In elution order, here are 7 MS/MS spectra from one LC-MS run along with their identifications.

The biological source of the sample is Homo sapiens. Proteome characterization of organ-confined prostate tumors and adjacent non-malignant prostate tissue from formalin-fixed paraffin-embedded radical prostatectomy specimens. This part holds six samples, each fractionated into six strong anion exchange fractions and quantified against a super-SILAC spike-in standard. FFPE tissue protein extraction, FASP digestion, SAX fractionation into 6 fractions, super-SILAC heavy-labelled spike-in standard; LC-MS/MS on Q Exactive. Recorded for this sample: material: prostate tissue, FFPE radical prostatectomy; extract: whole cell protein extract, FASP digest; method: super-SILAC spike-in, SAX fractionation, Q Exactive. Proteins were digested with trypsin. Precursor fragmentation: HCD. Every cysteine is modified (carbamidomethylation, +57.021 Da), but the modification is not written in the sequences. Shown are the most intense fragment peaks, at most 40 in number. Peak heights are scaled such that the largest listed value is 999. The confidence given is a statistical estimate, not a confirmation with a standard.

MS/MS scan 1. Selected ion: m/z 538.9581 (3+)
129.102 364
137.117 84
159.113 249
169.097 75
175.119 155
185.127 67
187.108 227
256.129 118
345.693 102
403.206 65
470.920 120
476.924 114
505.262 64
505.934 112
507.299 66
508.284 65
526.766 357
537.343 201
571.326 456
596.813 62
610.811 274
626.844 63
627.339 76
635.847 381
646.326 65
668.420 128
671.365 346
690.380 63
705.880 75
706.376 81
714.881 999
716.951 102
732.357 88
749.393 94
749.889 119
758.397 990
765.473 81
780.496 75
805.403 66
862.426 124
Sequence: VSSAEGAAKEEPKRR
Match confidence: 99%
Runners-up: nothing close
Interpreted peaks:
175.12,y1
507.30,y8++
571.33,y10++
635.85,y11++
671.37,y12++
714.88,y13++
476.92,y13+++
758.40,y14++
505.93,y14+++
187.11,b2
626.84,y11-H2O++
627.34,y11-NH3++
705.88,y13-H2O++
749.39,y14-H2O++
749.89,y14-NH3++
169.10,b2-H2O
256.13,b3-H2O
159.11,a2
706.38,y13-H2O++ isotope

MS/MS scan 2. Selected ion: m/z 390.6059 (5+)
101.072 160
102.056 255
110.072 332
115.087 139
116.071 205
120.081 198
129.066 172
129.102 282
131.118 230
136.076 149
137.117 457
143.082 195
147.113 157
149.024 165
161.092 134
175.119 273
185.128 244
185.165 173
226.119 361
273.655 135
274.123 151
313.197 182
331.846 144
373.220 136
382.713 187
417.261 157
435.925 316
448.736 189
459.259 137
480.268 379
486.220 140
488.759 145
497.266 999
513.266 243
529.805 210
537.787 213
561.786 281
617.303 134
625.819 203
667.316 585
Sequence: STGRVPTQEPTHREPTR
Match confidence: 90%
Runners-up: nothing close
Interpreted peaks:
175.12,y1
373.22,y3
448.74,y7++
497.27,y8++
331.85,y8+++
561.79,y9++
625.82,y10++
617.30,y10-NH3++
161.09,a2
313.20,internal GRV
101.07,Q immonium
102.06,E immonium
110.07,H immonium

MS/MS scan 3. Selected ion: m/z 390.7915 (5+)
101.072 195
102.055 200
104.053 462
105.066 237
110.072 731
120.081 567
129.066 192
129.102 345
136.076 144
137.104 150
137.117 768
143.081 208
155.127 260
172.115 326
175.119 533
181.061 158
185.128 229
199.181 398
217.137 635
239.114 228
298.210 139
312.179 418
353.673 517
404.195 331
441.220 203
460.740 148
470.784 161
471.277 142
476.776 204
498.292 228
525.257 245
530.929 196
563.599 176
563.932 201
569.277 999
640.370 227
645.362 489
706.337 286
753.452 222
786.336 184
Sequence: MIDERQQELTHQEHR
Match confidence: 99%
Runners-up: nothing close
Interpreted peaks:
175.12,y1
312.18,y2
441.22,y3
569.28,y4
706.34,y5
353.67,y5++
404.20,y6++
460.74,y7++
525.26,y8++
530.93,y12+++
217.14,a2
239.11,internal TH
101.07,Q immonium
102.06,E immonium
104.05,M immonium
110.07,H immonium

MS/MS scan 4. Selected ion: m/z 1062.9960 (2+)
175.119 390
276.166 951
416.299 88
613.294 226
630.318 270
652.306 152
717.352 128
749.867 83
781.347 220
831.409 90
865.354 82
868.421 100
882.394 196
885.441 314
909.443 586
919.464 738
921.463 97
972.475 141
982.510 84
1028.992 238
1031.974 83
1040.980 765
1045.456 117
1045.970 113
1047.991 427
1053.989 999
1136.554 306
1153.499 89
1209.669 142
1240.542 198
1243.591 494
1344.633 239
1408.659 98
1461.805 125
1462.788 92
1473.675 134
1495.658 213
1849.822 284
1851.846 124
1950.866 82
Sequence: ASSSYRETPSSSPASPQETR
Match confidence: 90%
Runners-up: nothing close
Interpreted peaks:
175.12,y1
276.17,y2
630.32,y5
717.35,y6
885.44,y8
972.48,y9
1243.59,y12
1344.63,y13
1473.68,y14
652.31,b6
781.35,b7
882.39,b8
1240.54,b12
1495.66,b15
1849.82,b18
1950.87,b19
613.29,y5-NH3
868.42,y8-NH3
1053.99,precursor-H2O++

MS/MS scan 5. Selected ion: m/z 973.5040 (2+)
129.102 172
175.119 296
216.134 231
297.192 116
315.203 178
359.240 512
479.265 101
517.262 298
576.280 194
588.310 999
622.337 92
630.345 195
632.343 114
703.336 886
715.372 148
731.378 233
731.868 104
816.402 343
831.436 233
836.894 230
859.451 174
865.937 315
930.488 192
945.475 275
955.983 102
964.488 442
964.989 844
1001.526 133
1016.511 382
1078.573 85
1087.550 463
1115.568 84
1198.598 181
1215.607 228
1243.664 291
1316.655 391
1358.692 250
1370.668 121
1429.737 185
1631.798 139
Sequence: SKVSDLTQAANKN(deam)NDALR
Match confidence: 98%
Runners-up: nothing close
Interpreted peaks:
175.12,y1
359.24,y3
588.31,y5
703.34,y6
831.44,y7
945.48,y8
1016.51,y9
1087.55,y10
1215.61,y11
1316.66,y12
1429.74,y13
715.37,y13++
1631.80,y15
816.40,y15++
865.94,y16++
216.13,b2
315.20,b3
517.26,b5
630.35,b6
859.45,b8
930.49,b9
1001.53,b10
1115.57,b11
1243.66,b12
622.34,b12++
1358.69,b13
297.19,b3-H2O
964.49,precursor-H2O++
964.99,precursor-NH3++

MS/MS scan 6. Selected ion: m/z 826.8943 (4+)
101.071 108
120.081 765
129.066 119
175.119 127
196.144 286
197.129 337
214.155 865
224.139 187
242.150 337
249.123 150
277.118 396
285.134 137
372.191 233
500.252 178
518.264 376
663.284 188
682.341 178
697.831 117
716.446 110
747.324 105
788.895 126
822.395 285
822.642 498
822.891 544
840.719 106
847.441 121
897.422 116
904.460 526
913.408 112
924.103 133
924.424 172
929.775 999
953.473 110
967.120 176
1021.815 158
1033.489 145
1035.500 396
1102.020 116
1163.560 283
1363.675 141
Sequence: QIFEPGLGMEHCDTLNVSLQMGSNKGASQR
Match confidence: 99%
Runners-up: nothing close
Interpreted peaks:
175.12,y1
847.44,y8
904.46,y9
1035.50,y10
1163.56,y11
1363.68,y13
682.34,y13++
788.90,y15++
953.47,y18++
1033.49,y19++
1102.02,y20++
840.72,y23+++
897.42,y25+++
1021.82,y28+++
242.15,b2
518.26,b4
929.78,b25+++
224.14,b2-H2O
372.19,b3-NH3
500.25,b4-H2O
101.07,a1
214.16,a2
822.40,precursor-H2O++++
822.64,precursor-NH3++++
129.07,internal GA
249.12,internal FE-CO
277.12,internal FE
120.08,F immonium
822.89,precursor-NH3++++ isotope

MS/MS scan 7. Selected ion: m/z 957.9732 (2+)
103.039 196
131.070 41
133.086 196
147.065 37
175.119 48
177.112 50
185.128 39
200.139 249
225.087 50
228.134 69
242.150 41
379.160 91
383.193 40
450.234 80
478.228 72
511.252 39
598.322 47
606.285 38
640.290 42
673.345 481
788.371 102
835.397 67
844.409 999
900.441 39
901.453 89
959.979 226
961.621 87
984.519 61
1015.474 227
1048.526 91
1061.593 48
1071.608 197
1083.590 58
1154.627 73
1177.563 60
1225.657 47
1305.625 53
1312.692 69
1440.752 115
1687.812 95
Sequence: NIPN(deam)GLQEFLDPLCQR
Match confidence: 99%
Runners-up: nothing close
Interpreted peaks:
175.12,y1
673.35,y5
788.37,y6
901.45,y7
1048.53,y8
1177.56,y9
1305.63,y10
1687.81,y14
844.41,y14++
228.13,b2
835.40,y14-H2O++
200.14,a2
242.15,internal LQ
383.19,internal IPN(deam)G
511.25,internal PN(deam)GLQ
640.29,internal PN(deam)GLQE